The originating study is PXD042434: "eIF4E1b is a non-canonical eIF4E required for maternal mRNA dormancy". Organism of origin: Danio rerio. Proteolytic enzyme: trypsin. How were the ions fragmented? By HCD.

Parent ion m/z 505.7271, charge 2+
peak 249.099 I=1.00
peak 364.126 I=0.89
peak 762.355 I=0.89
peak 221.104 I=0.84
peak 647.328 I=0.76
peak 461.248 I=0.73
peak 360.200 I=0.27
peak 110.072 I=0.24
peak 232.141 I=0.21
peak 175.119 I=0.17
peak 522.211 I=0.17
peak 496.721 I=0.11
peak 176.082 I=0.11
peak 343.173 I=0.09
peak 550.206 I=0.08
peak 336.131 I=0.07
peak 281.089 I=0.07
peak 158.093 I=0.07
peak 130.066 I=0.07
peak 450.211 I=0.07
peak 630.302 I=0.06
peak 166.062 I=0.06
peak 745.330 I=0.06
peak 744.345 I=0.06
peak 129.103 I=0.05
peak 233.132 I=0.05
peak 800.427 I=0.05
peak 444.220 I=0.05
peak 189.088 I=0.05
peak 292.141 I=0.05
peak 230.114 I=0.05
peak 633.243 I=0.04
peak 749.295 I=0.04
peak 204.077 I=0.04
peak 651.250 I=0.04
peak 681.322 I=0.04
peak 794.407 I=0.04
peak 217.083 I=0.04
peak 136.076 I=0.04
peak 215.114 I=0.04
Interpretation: (-17.03)-QHDWTQGR (prob. 99%)
Mods: cyclisation to pyroglutamate on the N-terminus; Theoretical neutral mass: 1009.4366 Da; Precursor mass error: +3.0 ppm; Backbone bonds with an ion: 7 of 7; Protein match: Large ribosomal subunit protein uL22 (rpl17, Q7T1K0); Location: 75-82; Stretches of unproven order: none
What each peak is: 110.07 = imm H, 158.09 = y1-NH3, 175.12 = y1, 215.11 = y2-NH3, 221.10 = a2, 230.11 = internal TQ, 232.14 = y2, 249.10 = b2, 336.13 = a3, 343.17 = y3-NH3, 360.20 = y3, 364.13 = b3, 444.22 = y4-NH3, 450.21 = y7²⁺, 461.25 = y4, 496.72 = prec-H2O²⁺, 522.21 = a4, 550.21 = b4, 630.30 = y5-NH3, 633.24 = b5-H2O, 647.33 = y5, 651.25 = b5, 744.35 = y6-H2O, 745.33 = y6-NH3, 762.36 = y6